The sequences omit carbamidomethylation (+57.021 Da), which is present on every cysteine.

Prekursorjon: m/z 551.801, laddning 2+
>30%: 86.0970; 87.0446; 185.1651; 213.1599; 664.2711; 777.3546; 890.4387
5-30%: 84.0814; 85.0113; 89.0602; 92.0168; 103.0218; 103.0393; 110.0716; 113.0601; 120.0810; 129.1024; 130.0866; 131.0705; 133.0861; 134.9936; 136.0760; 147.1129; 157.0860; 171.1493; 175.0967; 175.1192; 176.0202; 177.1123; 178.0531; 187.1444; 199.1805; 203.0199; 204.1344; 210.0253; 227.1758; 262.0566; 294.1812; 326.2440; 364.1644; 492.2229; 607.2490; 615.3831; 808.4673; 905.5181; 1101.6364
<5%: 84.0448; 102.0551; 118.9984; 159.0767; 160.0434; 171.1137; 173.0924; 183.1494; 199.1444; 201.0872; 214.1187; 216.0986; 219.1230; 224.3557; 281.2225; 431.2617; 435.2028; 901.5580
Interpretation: IVILGDGACGK, 90% or LVIIGDGACGK, 5%
Modified residues: only the fixed ones
Precursor neutral mass: 1101.587 Da
Assignments (top candidate):
86.0970,imm. L/I
213.1599,b2+
185.1651,a2+
664.2711,y7+
777.3546,y8+
890.4387,y9+
492.2229,y5+
129.1024,y1-H2O+
364.1644,y3+
326.2440,b3+
199.1805,int. IL-CO
147.1129,y1+
84.0814,imm. K-NH3
130.0866,y1-NH3+
607.2490,y6+
227.1758,int. IL
204.1344,y2+
171.1137,int. LG
435.2028,y4+

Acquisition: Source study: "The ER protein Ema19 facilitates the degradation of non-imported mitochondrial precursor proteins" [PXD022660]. The study covers Chlamydomonas reinhardtii and Saccharomyces cerevisiae. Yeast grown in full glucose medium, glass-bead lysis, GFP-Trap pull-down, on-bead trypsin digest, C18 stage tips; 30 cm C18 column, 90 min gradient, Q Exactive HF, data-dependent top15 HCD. Conditions of this sample: material: cell lysate; medium: full medium with 2% glucose; extract: GFP-Trap co-immunoprecipitation, on-bead tryptic digest. The digest was prepared with trypsin. MS used: Q Exactive HF. Note that fragments of known charge are reported as if singly charged.